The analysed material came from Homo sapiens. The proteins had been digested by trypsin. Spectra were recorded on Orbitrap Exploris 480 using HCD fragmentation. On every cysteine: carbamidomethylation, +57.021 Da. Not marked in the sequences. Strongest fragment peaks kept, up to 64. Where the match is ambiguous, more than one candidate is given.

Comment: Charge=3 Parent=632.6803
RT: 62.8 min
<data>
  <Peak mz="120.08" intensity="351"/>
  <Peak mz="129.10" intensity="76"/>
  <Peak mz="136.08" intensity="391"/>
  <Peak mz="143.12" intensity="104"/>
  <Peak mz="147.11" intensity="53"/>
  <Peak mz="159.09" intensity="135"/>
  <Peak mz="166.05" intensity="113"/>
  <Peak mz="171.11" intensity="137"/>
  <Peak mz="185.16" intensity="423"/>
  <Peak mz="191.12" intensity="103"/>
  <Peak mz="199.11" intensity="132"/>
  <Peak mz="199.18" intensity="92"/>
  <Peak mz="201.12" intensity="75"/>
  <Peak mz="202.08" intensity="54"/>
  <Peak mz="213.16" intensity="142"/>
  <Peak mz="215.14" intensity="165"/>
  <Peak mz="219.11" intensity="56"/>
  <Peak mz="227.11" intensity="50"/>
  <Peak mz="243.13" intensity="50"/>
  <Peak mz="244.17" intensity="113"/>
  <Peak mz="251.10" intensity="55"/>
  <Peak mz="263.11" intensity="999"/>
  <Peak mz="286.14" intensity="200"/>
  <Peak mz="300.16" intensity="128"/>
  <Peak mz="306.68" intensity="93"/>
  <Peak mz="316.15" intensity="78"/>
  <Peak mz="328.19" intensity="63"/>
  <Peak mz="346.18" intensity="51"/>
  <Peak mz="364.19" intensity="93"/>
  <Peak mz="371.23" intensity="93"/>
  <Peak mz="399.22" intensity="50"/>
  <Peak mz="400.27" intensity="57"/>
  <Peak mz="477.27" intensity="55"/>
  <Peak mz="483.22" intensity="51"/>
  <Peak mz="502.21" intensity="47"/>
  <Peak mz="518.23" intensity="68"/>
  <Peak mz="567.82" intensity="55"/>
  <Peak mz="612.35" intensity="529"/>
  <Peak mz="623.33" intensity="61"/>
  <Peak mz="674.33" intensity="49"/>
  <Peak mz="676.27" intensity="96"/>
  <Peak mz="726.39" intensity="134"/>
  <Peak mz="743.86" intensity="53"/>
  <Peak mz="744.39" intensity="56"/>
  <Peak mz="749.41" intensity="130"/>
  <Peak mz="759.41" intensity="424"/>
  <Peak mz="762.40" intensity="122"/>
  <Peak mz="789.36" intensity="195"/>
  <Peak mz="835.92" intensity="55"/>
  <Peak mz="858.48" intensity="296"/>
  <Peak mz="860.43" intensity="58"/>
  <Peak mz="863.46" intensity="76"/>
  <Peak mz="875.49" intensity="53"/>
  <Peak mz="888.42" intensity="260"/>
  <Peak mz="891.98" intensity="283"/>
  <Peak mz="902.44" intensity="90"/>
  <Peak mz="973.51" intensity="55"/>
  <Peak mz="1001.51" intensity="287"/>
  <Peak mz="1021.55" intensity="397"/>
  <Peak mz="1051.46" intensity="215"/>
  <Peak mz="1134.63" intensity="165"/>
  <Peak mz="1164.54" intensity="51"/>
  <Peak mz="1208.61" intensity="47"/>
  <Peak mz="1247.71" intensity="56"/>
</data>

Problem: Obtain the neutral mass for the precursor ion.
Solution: 1895.019 Da = 3 × (m/z − 1.00728).

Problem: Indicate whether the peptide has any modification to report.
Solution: The answer is no.

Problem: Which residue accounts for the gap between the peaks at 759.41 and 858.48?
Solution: The spacing comes out at 99.07. That corresponds to valine (V), residue mass 99.07.

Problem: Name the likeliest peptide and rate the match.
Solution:
  LGDLSYLIYVFPDRPK [confident]

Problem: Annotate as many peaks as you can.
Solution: 120.08 (immonium F); 129.10 (y1-H2O); 136.08 (immonium Y); 143.12 (a2); 147.11 (y1); 171.11 (b2); 201.12 (internal-LS); 244.17 (y2); 251.10 (internal-SY); 286.14 (b3); 306.68 (y5^2+); 316.15 (internal-DLS); 346.18 (internal-LSY-H2O); 364.19 (internal-LSY); 371.23 (a4); 399.22 (b4); 400.27 (y3); 477.27 (internal-LSYL); 567.82 (y9^2+); 612.35 (y5); 744.39 (b7-H2O); 749.41 (y12^2+); 759.41 (y6); 762.40 (b7); 858.48 (y7); 863.46 (y14^2+); 875.49 (b8); 891.98 (y15^2+); 1021.55 (y8); 1134.63 (y9); 1247.71 (y10)

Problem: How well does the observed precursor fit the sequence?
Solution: -0.1 ppm, based on a calculated m/z of 632.6804.

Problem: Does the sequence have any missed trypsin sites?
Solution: It has none.

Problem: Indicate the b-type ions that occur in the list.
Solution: b2, b3, b4, b7 and b8.